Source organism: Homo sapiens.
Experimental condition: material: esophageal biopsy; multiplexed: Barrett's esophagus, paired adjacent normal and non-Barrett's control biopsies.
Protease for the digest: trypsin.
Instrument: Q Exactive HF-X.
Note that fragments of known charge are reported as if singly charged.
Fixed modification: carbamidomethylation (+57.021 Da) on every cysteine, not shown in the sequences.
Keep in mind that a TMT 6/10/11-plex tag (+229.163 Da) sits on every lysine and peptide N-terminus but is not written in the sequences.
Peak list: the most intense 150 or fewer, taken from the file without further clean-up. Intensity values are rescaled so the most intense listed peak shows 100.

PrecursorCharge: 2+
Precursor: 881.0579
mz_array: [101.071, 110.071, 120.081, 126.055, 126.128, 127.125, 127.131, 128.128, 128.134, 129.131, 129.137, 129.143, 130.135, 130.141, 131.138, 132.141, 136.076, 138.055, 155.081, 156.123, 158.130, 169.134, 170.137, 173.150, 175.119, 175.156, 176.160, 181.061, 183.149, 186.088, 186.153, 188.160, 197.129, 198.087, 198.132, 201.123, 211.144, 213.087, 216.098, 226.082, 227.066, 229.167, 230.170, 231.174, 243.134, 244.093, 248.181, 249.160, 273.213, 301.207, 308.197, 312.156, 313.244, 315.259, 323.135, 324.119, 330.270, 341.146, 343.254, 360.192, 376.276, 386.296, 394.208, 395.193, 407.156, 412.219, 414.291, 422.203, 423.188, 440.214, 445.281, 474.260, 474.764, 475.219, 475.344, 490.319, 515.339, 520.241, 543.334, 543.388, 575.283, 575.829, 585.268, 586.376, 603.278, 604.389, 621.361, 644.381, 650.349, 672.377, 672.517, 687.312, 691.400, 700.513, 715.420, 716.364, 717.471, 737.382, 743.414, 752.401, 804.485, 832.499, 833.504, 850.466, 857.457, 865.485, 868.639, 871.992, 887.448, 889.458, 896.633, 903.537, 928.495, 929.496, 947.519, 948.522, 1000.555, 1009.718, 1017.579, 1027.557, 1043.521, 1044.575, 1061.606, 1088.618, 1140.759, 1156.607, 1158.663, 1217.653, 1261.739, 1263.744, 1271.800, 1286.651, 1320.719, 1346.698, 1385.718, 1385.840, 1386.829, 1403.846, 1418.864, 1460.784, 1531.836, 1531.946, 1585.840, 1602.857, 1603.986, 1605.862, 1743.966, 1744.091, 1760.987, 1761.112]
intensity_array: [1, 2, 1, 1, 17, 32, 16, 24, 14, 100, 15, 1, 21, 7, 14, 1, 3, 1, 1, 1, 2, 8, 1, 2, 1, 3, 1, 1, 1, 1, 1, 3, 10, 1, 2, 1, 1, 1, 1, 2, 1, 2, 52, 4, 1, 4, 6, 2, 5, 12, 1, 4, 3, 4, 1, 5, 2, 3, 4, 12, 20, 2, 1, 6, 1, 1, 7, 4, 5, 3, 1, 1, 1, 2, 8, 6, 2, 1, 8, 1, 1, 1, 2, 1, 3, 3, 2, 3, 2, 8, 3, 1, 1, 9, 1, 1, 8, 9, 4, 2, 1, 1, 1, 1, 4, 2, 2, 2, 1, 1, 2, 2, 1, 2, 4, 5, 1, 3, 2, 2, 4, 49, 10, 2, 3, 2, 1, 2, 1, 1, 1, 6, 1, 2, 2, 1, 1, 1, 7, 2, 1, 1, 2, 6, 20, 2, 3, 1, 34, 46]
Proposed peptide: IKPVLMMNK [confident, 99%]
Modifications: only the fixed ones
Formula: C72[13C]12H148N15[15N]3O17S2
Theoretical neutral mass: 1760.1025 Da
Intensity explained: 59%
Bond coverage: 7 of 8
From protein: Elongation factor 2 (EEF2, P13639)
Location: 151-159
Taxon: Homo sapiens
Stretches of unproven order: P3-V4
Annotated peaks: 126.13 (tag reporter), 127.13 (tag reporter), 127.13 (tag reporter), 128.13 (tag reporter), 128.13 (tag reporter), 129.13 (tag reporter), 129.14 (tag reporter), 129.14 (tag reporter), 130.14 (tag reporter), 130.14 (tag reporter), 131.14 (tag reporter), 132.14 (tag reporter isotope), 230.17 (intact tag), 231.17 (intact tag isotope), 315.26 (a1), 343.25 (b1), 376.28 (y1), 490.32 (y2), 621.36 (y3), 672.52 (a2), 700.51 (b2), 752.40 (y4), 865.49 (y5), 868.64 (a4), 896.63 (b4), 947.52 (y6-NH3), 1009.72 (b5), 1044.58 (y7-NH3), 1061.61 (y7), 1140.76 (b6), 1271.80 (b7), 1385.84 (b8), 1418.86 (y8), 1761.11 (precursor)